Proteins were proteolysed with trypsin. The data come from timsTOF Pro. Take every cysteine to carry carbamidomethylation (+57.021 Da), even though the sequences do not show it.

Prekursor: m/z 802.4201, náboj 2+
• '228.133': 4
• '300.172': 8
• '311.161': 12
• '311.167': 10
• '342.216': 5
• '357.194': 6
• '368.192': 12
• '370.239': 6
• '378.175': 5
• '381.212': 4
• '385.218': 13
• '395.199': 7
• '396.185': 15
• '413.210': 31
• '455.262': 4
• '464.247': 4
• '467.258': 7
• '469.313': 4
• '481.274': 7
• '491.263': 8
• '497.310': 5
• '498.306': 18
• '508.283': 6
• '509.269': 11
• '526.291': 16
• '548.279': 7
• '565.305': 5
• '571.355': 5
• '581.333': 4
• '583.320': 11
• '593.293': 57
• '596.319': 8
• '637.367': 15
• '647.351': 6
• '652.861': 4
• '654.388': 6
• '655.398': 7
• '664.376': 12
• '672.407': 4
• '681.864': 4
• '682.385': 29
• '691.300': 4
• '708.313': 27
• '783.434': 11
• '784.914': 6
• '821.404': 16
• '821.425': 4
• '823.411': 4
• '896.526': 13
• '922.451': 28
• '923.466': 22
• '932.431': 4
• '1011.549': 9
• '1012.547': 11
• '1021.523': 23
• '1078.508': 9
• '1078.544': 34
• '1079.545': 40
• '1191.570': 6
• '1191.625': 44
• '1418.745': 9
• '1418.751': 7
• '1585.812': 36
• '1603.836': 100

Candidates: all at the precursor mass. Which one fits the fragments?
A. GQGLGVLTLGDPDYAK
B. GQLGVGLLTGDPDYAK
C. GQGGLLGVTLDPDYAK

C, GQGGLLGVTLDPDYAK.

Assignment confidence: very strong
Fragment annotation:
* 228.133 = internal GGL
* 381.212 = y3
* 385.218 = a5
* 395.199 = b5-H2O
* 396.185 = b5-NH3
* 413.210 = b5
* 498.306 = a6
* 508.283 = b6-H2O
* 509.269 = b6-NH3
* 526.291 = b6
* 565.305 = b7-H2O
* 583.320 = b7
* 593.293 = y5
* 596.319 = y11++
* 652.861 = y12++
* 654.388 = a8
* 664.376 = b8-H2O
* 682.385 = b8
* 691.300 = y6-NH3
* 708.313 = y6
* 783.434 = b9
* 821.404 = y7
* 896.526 = b10
* 922.451 = y8
* 1011.549 = b11
* 1021.523 = y9
* 1078.544 = y10
* 1079.545 = y10 13C
* 1191.625 = y11
* 1418.751 = y14
* 1603.836 = parent